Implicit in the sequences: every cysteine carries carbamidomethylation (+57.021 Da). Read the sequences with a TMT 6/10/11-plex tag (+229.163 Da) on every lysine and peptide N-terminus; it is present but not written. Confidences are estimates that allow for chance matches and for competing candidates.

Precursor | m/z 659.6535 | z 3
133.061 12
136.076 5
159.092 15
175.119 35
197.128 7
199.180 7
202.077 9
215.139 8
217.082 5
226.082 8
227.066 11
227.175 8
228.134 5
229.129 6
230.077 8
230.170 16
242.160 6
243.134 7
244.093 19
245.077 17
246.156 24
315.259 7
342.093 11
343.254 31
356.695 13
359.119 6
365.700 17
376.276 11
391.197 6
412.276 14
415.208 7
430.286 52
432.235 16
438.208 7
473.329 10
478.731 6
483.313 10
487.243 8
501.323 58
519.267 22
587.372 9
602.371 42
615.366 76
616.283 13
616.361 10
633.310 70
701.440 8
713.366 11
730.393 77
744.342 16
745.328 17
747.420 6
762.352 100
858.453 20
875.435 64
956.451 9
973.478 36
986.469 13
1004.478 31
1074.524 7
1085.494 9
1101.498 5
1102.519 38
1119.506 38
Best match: LSANDQDELENSWAR
Conf.: 0.99
Modified residues: only the fixed ones
Theoretical neutral mass: 1975.9438 Da
Precursor mass error: -2.6 ppm
Cleavages seen: 14 of 14
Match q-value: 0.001
Observed mass: 1975.939 Da
Labelled peaks:
133.061 12 ?
136.076 5 ?
159.092 15 immonium W
175.119 35 y1
197.128 7 ?
199.180 7 ?
202.077 9 ?
215.139 8 int. EL-CO
217.082 5 int. DE-CO
226.082 8 ?
227.066 11 int. DE-H2O
227.175 8 ?
228.134 5 ?
229.129 6 y2-NH3
230.077 8 int. ND
230.170 16 intact tag
242.160 6 ?
243.134 7 int. EL
244.093 19 int. DQ
245.077 17 int. DE
246.156 24 y2
315.259 7 a1
342.093 11 ?
343.254 31 b1
356.695 13 ?
359.119 6 int. DQD
365.700 17 ?
376.276 11 ?
391.197 6 ?
412.276 14 b2-H2O
415.208 7 y3-NH3
430.286 52 b2
432.235 16 y3
438.208 7 ?
473.329 10 a3
478.731 6 ?
483.313 10 b3-H2O
487.243 8 ?
501.323 58 b3
519.267 22 y4
587.372 9 a4
602.371 42 ?
615.366 76 b4
616.283 13 y5-NH3
616.361 10 ?
633.310 70 y5
701.440 8 ?
713.366 11 b5-NH3
730.393 77 b5
744.342 16 y6-H2O
745.328 17 y6-NH3
747.420 6 ?
762.352 100 y6
858.453 20 b6
875.435 64 y7
956.451 9 b7-NH3
973.478 36 b7
986.469 13 y8-H2O
1004.478 31 y8
1074.524 7 a8
1085.494 9 b8-NH3
1101.498 5 y9-H2O
1102.519 38 b8
1119.506 38 y9

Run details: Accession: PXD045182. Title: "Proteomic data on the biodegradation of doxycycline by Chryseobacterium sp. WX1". Material from Chryseobacterium sp. P567 was analysed. Sample details: strain: WX1; material: cells; time: 24 h; medium: doxycycline degradation medium. Proteolysis was carried out with trypsin. The peptide ions were fragmented by HCD; the mass spectrometer was Orbitrap Exploris 480.